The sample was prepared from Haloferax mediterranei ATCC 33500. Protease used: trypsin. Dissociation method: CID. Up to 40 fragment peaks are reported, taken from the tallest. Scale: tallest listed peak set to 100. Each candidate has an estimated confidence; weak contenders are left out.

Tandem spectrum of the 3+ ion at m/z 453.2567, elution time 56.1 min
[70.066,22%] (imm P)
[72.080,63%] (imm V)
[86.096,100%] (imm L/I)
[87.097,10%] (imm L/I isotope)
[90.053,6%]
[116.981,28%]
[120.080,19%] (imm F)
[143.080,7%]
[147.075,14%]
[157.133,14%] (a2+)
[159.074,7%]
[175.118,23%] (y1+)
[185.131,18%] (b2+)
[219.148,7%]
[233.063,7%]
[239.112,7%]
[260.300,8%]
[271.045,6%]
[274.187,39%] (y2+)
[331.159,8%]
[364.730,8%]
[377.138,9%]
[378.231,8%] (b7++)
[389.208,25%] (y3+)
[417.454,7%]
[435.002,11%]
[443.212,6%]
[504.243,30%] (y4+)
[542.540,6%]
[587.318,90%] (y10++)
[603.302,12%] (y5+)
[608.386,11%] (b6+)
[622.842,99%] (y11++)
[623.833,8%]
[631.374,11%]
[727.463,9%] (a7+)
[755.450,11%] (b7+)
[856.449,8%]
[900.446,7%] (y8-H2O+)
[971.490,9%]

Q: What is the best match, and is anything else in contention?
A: LAVRPAFVDDVR
Confidence: 99%

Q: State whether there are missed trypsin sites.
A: No missed cleavages.